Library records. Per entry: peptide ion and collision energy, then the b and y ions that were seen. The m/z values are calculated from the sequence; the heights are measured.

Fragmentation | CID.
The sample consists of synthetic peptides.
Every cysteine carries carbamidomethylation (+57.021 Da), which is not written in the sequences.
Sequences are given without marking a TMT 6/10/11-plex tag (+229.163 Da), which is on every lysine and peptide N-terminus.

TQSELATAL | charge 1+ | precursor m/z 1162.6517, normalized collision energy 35
459.276=800 <b2>
546.308=900 <b3>
675.351=6001 <b4>
788.435=7300 <b5>
859.472=10000 <b6>
960.520=8398 <b7>
1031.557=6602 <b8>

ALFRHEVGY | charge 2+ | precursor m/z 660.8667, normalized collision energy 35
239.103=300 <y2>
301.207=1400 <b1>
338.171=400 <y3>
359.234=600 <b4^2+>
414.291=1400 <b2>
427.764=1400 <b5^2+>
492.285=6802 <b6^2+>
510.767=300 <y8^2+>
541.819=3999 <b7^2+>
561.360=2800 <b3>
570.330=10000 <b8^2+>
604.273=1400 <y5>
717.461=1801 <b4>
760.374=600 <y6>
854.520=300 <b5>
907.442=1600 <y7>
983.562=300 <b6>
1020.526=1801 <y8>

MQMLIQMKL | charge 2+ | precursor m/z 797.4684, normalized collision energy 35
361.211=1801 <b1>
487.817=400 <y6^2+>
489.269=4900 <b2>
617.367=400 <y8^2+>
620.310=6401 <b3>
731.921=10000 <b8^2+>
733.394=6001 <b4>
748.459=4500 <y4>
846.478=3999 <b5>
861.543=4600 <y5>
974.536=6201 <b6>
1105.577=3999 <b7>
1233.726=2700 <y8>

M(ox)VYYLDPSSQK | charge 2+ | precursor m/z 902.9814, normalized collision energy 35
376.276=400 <y1>
377.206=400 <b1>
476.274=300 <b2>
504.334=100 <y2>
591.366=200 <y3>
639.337=400 <b3>
678.398=100 <y4>
775.451=10000 <y5>
802.401=600 <b4>
890.478=600 <y6>
915.485=400 <b5>
1003.562=700 <y7>
1030.512=4700 <b6>
1166.625=700 <y8>
1329.689=600 <y9>
1428.757=400 <y10>
1429.687=300 <b10>

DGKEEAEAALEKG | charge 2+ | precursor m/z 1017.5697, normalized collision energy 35
345.197=500 <b1>
402.219=100 <b2>
433.297=600 <y2>
473.774=300 <y7^2+>
544.803=200 <b6^2+>
562.340=300 <y3>
573.814=100 <y9^2+>
609.324=200 <b7^2+>
644.843=200 <b8^2+>
675.424=800 <y4>
680.361=200 <b9^2+>
736.904=200 <b10^2+>
746.461=400 <y5>
759.477=1200 <b3>
801.425=200 <b11^2+>
816.964=800 <y11^2+>
817.498=1100 <y6>
845.475=10000 <y12^2+>
888.519=800 <b4>
946.541=400 <y7>
980.054=1500 <b12^2+>
1088.599=200 <b6>
1146.620=200 <y9>
1217.641=400 <b7>
1275.663=200 <y10>
1288.678=200 <b8>
1359.716=300 <b9>
1472.800=200 <b10>
1601.842=400 <b11>
1689.942=200 <y12>

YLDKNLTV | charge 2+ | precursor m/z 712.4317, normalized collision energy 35
393.234=1600 <b1>
489.805=1200 <b4^2+>
506.318=1000 <b2>
546.826=4199 <b5^2+>
603.368=9102 <b6^2+>
621.345=10000 <b3>
653.892=4900 <b7^2+>
803.519=8101 <y5>
918.546=1600 <y6>
978.602=200 <b4>
1031.630=1899 <y7>
1092.645=200 <b5>
1205.729=100 <b6>